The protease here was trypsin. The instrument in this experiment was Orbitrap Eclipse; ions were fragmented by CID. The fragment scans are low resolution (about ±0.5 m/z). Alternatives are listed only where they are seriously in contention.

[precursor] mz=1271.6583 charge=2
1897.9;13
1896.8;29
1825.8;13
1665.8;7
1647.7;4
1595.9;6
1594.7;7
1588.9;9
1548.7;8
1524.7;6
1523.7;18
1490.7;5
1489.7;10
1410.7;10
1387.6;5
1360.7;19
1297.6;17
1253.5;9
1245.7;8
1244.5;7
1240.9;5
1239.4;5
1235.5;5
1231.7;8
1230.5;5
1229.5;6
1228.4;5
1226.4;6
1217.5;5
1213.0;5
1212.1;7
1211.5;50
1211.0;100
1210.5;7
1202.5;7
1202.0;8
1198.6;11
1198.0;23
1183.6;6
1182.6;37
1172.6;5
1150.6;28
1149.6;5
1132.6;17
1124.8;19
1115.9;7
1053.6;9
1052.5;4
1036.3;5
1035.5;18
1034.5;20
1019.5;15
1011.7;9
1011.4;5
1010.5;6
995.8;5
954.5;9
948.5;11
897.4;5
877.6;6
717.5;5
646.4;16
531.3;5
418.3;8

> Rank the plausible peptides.
- [TMTpro]-ILDAC[Carbamidomethyl]AALLDEVGYEELSTR (99%)

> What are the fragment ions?
418.3 = b1 | 531.3 = b2 | 646.4 = b3 | 717.5 = b4 | 877.6 = b5 | 897.4 = y7 | 948.5 = b6 | 954.5 = y8 | 1019.5 = b7 | 1053.6 = y9 | 1132.6 = b8 | 1182.6 = y10 | 1183.6 = y10 M+1 | 1245.7 = b9 | 1297.6 = y11 | 1360.7 = b10 | 1410.7 = y12 | 1489.7 = b11 | 1490.7 = b11 M+1 | 1523.7 = y13 | 1524.7 = y13 M+1 | 1588.9 = b12 | 1594.7 = y14 | 1665.8 = y15 | 1825.8 = y16 | 1896.8 = y17 | 1897.9 = y17 M+1

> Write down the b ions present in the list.
b1, b2, b3, b4, b5, b6, b7, b8, b9, b10, b11 and b12.

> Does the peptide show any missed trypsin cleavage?
It has none.